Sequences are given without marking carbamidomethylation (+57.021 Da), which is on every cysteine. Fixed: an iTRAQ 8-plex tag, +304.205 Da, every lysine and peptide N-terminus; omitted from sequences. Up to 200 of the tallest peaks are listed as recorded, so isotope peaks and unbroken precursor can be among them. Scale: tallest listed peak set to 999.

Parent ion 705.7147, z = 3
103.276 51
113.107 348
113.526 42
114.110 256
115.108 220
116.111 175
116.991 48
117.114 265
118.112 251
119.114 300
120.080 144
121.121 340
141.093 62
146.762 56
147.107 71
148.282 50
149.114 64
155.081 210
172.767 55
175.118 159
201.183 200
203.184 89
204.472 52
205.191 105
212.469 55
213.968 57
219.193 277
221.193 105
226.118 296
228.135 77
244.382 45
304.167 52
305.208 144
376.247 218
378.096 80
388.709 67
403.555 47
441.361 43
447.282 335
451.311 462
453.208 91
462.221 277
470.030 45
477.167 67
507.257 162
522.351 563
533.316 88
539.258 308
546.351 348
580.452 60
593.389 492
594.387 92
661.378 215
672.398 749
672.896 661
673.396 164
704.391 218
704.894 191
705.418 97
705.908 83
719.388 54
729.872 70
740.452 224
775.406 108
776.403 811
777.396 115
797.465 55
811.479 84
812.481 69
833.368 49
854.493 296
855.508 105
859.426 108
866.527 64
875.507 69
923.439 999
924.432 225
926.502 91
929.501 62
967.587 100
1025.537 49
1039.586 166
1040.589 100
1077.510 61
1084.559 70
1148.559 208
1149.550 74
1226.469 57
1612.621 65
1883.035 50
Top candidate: AAVDDM(+15.99)PGAINFAAK
Conf.: 99%
Modified residues: oxidation on M6
Calculated mass: 2114.1291 Da
Precursor error: -3.2 ppm
Precursor neutral mass: 2114.122 Da
Stretches of unproven order: P7-G8
Explained peaks: 113.107 (reporter) | 114.110 (reporter) | 115.108 (reporter) | 116.111 (reporter) | 117.114 (reporter) | 118.112 (reporter) | 119.114 (reporter) | 121.121 (reporter) | 155.081 (PG internal) | 226.118 (PGA internal) | 228.135 (IN internal) | 305.208 (whole tag) | 376.247 (b1+) | 378.096 (DDM(+15.99) internal) | 447.282 (b2+) | 451.311 (y1+) | 477.167 (VDDM(+15.99) internal) | 522.351 (y2+) | 546.351 (b3+) | 593.389 (y3+) | 594.387 (y3+ isotope) | 661.378 (b4+) | 740.452 (y4+) | 776.403 (b5+) | 777.396 (b5+ isotope) | 854.493 (y5+) | 855.508 (y5+ isotope) | 923.439 (b6+) | 924.432 (b6+ isotope) | 967.587 (y6+) | 1077.510 (b8+) | 1084.559 (b9-CH4SO+) | 1148.559 (b9+) | 1149.550 (b9+ isotope)

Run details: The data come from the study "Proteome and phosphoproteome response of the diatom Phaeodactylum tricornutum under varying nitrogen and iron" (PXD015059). The material is from Phaeodactylum tricornutum. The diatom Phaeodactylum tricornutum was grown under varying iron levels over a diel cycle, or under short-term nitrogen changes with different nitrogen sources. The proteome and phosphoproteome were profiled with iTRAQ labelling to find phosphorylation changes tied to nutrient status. The sample: material: cells; fraction: fraction 2. The mass spectrometer was LTQ Orbitrap Velos.